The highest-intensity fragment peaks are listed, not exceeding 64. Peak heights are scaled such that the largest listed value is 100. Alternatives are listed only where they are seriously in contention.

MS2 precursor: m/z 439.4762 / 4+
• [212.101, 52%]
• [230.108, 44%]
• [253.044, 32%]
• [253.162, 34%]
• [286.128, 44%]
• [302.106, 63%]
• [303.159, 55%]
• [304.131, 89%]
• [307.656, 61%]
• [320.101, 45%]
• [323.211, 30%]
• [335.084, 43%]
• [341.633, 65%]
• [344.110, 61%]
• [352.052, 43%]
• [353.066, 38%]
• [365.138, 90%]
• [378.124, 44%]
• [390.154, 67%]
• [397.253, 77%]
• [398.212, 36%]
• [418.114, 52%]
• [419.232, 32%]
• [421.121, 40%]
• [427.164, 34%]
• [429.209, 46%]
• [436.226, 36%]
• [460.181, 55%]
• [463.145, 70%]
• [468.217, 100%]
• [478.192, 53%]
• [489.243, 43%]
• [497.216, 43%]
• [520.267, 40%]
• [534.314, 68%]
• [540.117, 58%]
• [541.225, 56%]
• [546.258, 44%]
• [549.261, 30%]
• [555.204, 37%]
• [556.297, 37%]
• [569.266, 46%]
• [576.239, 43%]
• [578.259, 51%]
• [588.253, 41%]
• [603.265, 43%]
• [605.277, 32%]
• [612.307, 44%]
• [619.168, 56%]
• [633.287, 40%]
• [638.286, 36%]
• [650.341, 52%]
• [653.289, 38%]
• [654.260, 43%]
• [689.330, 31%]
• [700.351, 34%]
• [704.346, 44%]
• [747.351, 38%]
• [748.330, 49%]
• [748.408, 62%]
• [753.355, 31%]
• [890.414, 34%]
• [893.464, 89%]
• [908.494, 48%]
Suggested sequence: ATMIEGLFGSVDHHLK
Probability correct: 90%
Other candidates: none
PTMs: none
Theoretical neutral mass: 1753.8821 Da
Precursor mass error: -3.7 ppm
Share of listed intensity explained: 12%
Bond coverage: 6 of 15
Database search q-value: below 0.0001
Measured neutral mass: 1753.876 Da
Residues whose order the peaks leave open: A1-M3, I4-E5, G6-L7, F8-S10, V11-D12, H14-K16
Explained peaks:
• [212.101, 52%] [unassigned]
• [230.108, 44%] [unassigned]
• [253.044, 32%] [unassigned]
• [253.162, 34%] [unassigned]
• [286.128, 44%] [unassigned]
• [302.106, 63%] [unassigned]
• [303.159, 55%] [unassigned]
• [304.131, 89%] [b3]
• [307.656, 61%] [unassigned]
• [320.101, 45%] [unassigned]
• [323.211, 30%] [unassigned]
• [335.084, 43%] [unassigned]
• [341.633, 65%] [unassigned]
• [344.110, 61%] [unassigned]
• [352.052, 43%] [unassigned]
• [353.066, 38%] [unassigned]
• [365.138, 90%] [unassigned]
• [378.124, 44%] [unassigned]
• [390.154, 67%] [unassigned]
• [397.253, 77%] [y3]
• [398.212, 36%] [unassigned]
• [418.114, 52%] [unassigned]
• [419.232, 32%] [unassigned]
• [421.121, 40%] [unassigned]
• [427.164, 34%] [unassigned]
• [429.209, 46%] [unassigned]
• [436.226, 36%] [unassigned]
• [460.181, 55%] [unassigned]
• [463.145, 70%] [unassigned]
• [468.217, 100%] [unassigned]
• [478.192, 53%] [unassigned]
• [489.243, 43%] [unassigned]
• [497.216, 43%] [unassigned]
• [520.267, 40%] [y9^2]
• [534.314, 68%] [y4]
• [540.117, 58%] [unassigned]
• [541.225, 56%] [unassigned]
• [546.258, 44%] [b5]
• [549.261, 30%] [unassigned]
• [555.204, 37%] [unassigned]
• [556.297, 37%] [unassigned]
• [569.266, 46%] [unassigned]
• [576.239, 43%] [unassigned]
• [578.259, 51%] [unassigned]
• [588.253, 41%] [unassigned]
• [603.265, 43%] [unassigned]
• [605.277, 32%] [unassigned]
• [612.307, 44%] [unassigned]
• [619.168, 56%] [unassigned]
• [633.287, 40%] [unassigned]
• [638.286, 36%] [unassigned]
• [650.341, 52%] [unassigned]
• [653.289, 38%] [unassigned]
• [654.260, 43%] [unassigned]
• [689.330, 31%] [unassigned]
• [700.351, 34%] [unassigned]
• [704.346, 44%] [unassigned]
• [747.351, 38%] [unassigned]
• [748.330, 49%] [unassigned]
• [748.408, 62%] [y6]
• [753.355, 31%] [unassigned]
• [890.414, 34%] [unassigned]
• [893.464, 89%] [unassigned]
• [908.494, 48%] [unassigned]

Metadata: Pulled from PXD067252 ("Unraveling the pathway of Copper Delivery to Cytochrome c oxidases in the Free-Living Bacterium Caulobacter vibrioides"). The sample under study is from Caulobacter vibrioides NA1000. Conditions of this sample: strain: NA1000; material: whole cells. Digestion: trypsin. Instrument | timsTOF Pro.